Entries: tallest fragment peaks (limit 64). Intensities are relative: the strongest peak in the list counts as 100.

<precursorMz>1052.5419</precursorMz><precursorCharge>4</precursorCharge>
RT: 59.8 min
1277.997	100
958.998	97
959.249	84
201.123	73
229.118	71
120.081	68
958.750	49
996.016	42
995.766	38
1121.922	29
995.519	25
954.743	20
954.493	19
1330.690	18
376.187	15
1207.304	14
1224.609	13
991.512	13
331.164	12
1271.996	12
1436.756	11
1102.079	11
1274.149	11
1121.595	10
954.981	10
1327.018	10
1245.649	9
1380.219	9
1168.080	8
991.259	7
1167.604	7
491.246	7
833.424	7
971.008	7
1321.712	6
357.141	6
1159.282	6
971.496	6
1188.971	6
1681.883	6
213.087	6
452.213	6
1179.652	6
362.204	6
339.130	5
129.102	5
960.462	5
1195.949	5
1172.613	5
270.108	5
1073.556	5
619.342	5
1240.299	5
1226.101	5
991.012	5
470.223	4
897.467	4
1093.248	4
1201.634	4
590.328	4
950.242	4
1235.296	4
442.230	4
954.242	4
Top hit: DLFPDGSISSSTKLVLVNMVYFKGQWDREFKKENTK, 0.99
Mods: none; Elemental formula: C191H296N48O57S; Explained intensity: 83%; Protein match: Serpin B13 (SERPINB13, Q9UIV8); Position in protein: 162-197; Neutral mass: 4206.138 Da; Order not shown by the fragments: D1-L2, G6-S7, S9-K13, V20-Y21, G24-D27, R28-K31, N34-K36
Fragment assignments:
120.081,imm. F
129.102,y(1)-H2O
201.123,a(2)
213.087,PD internal
229.118,b(2)
270.108,PDG internal
357.141,PDGS internal
362.204,y(3)
376.187,b(3)
470.223,PDGSI internal
491.246,y(4)
590.328,y(9) 2+
619.342,y(5)
833.424,y(13) 2+
897.467,y(14) 2+
958.750,y(33) 4+
958.998,y(33) 4+ M+1
959.249,y(33) 4+ M+2
971.008,y(15) 2+
995.519,y(34) 4+
995.766,y(34) 4+ M+1
996.016,y(34) 4+ M+2
1102.079,y(17) 2+
1121.595,y(28) 3+
1121.922,y(28) 3+ M+1
1159.282,y(29) 3+
1167.604,y(18) 2+
1179.652,y(9)
1207.304,y(31) 3+
1224.609,y(19) 2+
1245.649,y(32) 3+
1274.149,y(20) 2+
1277.997,y(33) 3+
1327.018,y(34) 3+
1330.690,y(21) 2+
1380.219,y(22) 2+
1436.756,y(23) 2+
1681.883,y(28) 2+

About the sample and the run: Origin (species): Homo sapiens. The proteins underwent trypsin digestion. The data were collected using HCD fragmentation.